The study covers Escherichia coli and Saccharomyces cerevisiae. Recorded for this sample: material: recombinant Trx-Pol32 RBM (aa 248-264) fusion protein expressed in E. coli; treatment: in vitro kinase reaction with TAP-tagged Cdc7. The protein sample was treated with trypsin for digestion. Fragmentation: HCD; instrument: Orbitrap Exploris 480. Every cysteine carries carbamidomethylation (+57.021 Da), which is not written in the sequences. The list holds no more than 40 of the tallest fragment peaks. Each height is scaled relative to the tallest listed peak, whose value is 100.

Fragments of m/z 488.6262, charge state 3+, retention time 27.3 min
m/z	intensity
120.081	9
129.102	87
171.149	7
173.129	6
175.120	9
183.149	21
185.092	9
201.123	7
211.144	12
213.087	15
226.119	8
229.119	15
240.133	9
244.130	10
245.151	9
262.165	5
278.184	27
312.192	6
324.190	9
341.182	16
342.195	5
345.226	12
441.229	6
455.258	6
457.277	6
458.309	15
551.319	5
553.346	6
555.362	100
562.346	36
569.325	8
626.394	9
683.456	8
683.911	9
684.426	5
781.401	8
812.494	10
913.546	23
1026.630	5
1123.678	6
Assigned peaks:
175.120 y1 +R
345.226 y3 +AV
458.309 y4 +L
555.362 y5 +P
278.184 y5++
683.456 y6 +K
812.494 y7 +E
913.546 y8 +T
457.277 y8++
1026.630 y9 +I
1123.678 y10 +P
562.346 y10++
626.394 y11++ +K
683.911 y12++ +D
213.087 b2 +PD
341.182 b3 +K
551.319 b5 +PI
455.258 b8++ +TEK
553.346 y10-H2O++
185.092 a2
183.149 int PI-CO
211.144 int PI
244.130 int DK
312.192 int PIT
Proposed sequence: PDKPITEKPLAVR
P(correct): 99%
Other contenders: n/a
Theoretical neutral mass: 1462.8508 Da
Mass error: +4.1 ppm
Matched intensity: 65%
Species: Escherichia coli
Measured neutral mass: 1462.857 Da
Peptide ends: one end was not made by the enzyme
Order not fixed by the main ion series: A11-V12